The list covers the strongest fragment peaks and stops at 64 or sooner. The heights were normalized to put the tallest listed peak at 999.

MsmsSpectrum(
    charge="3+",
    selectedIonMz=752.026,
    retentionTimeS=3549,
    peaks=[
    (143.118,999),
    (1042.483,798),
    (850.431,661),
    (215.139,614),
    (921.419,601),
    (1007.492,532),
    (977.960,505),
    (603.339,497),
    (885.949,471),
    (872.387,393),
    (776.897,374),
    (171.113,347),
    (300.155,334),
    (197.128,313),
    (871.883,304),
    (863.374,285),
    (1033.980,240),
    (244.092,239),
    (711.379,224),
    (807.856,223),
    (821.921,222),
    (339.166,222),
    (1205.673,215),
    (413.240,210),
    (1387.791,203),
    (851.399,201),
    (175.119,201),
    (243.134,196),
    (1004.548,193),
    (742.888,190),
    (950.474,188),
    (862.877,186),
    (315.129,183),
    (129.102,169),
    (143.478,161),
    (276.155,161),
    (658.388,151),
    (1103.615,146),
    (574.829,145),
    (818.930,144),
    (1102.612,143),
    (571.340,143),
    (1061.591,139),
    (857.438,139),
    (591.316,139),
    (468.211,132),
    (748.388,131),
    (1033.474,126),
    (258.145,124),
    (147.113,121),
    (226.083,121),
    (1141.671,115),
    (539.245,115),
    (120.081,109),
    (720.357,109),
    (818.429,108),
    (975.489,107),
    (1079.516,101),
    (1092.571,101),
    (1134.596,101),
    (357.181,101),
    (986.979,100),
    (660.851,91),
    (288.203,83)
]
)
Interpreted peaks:
mz,ion
147.113,y1
276.155,y2
591.316,y5
720.357,y6
807.856,y13++
871.883,y14++
921.419,y15++
977.960,y16++
1042.483,y17++
171.113,b2
300.155,b3
413.240,b4
129.102,y1-H2O
258.145,y2-H2O
862.877,y14-H2O++
863.374,y14-NH3++
1033.474,y17-H2O++
143.118,a2
872.387,y14++ iso1
1033.980,y17-H2O++ iso1
What it could be:
1) AVELVQM[Oxidation]DEDKLM[Oxidation]EAMIEK (confidence 99%)
Modified residues: oxidation on M7 and oxidation on M13
Chemical formula: C94H160N22O35S3
Matched intensity: 41%
Backbone bonds with an ion: 9 of 18
Precursor neutral mass: 2253.056 Da

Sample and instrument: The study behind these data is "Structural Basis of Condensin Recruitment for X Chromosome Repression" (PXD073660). The sample comes from Caenorhabditis elegans. Experimental condition: treatment: BS3 cross-linking; dose: 0.5 mM BS3; extract: in-gel trypsin digest of cross-linked bands. Digest: trypsin. MS/MS acquired on Orbitrap Ascend.